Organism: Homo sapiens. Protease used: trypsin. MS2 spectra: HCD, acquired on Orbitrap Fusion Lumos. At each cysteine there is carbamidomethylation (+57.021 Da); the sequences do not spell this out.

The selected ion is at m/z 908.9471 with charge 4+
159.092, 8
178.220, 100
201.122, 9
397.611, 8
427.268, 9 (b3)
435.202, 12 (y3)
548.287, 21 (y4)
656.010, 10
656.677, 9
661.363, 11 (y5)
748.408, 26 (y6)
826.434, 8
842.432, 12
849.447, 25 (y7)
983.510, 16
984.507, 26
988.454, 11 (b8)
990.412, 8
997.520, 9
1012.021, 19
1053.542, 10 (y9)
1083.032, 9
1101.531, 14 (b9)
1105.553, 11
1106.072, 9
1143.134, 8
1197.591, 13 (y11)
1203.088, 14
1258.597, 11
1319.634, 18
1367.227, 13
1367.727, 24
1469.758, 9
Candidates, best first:
#1 K(+114.04)LADQCTGLQGFLVFHSFGGGTGSGFTSLLMER (0.90)
Modified residues: a diglycine remnant of ubiquitin on K1; Monoisotopic mass: 3631.7552 Da; Precursor mass error: +1.1 ppm; Bonds covered: 10 of 32; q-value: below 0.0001; Neutral mass: 3631.759 Da; Order not fixed by the main ion series: K1-A3, D4-G8, Q10-T22, G23-S24, G25-F26, M31-R33